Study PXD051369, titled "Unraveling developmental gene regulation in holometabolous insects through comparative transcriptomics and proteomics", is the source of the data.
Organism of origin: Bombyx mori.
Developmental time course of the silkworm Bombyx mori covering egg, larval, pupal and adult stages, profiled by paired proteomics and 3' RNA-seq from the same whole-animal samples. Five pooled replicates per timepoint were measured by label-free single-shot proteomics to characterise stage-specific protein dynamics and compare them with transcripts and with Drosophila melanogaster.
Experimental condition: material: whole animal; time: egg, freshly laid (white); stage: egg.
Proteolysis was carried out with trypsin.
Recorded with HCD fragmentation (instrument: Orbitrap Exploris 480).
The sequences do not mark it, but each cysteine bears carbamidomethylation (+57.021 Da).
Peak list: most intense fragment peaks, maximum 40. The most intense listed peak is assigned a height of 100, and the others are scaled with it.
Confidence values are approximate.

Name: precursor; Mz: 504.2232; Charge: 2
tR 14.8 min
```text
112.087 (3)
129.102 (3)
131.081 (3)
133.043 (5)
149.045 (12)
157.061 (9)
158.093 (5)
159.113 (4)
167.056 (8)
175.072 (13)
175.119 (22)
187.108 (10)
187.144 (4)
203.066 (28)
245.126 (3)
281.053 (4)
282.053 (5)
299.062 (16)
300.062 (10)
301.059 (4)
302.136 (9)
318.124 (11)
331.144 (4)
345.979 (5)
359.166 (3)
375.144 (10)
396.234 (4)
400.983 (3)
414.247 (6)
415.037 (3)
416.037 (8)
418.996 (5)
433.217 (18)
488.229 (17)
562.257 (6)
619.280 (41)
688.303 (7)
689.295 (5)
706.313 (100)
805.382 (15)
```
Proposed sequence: SDVSGEGNSR [0.99]
PTMs: none | Molecular formula: C37H62N14O19 | Precursor error: +0.3 ppm | Bonds covered: 6 of 9
Fragment annotation:
```text
112.087 (3) = imm R-17
129.102 (3) = unassigned
131.081 (3) = unassigned
133.043 (5) = unassigned
149.045 (12) = unassigned
157.061 (9) = unassigned
158.093 (5) = y1-17
159.113 (4) = int VS-28
167.056 (8) = unassigned
175.072 (13) = a2
175.119 (22) = y1
187.108 (10) = int VS
187.144 (4) = unassigned
203.066 (28) = b2
245.126 (3) = y2-17
281.053 (4) = unassigned
282.053 (5) = unassigned
299.062 (16) = unassigned
300.062 (10) = unassigned
301.059 (4) = unassigned
302.136 (9) = b3
318.124 (11) = unassigned
331.144 (4) = unassigned
345.979 (5) = unassigned
359.166 (3) = y3-17
375.144 (10) = unassigned
396.234 (4) = unassigned
400.983 (3) = unassigned
414.247 (6) = unassigned
415.037 (3) = unassigned
416.037 (8) = unassigned
418.996 (5) = unassigned
433.217 (18) = y4
488.229 (17) = unassigned
562.257 (6) = y5
619.280 (41) = y6
688.303 (7) = y7-18
689.295 (5) = unassigned
706.313 (100) = y7
805.382 (15) = y8
```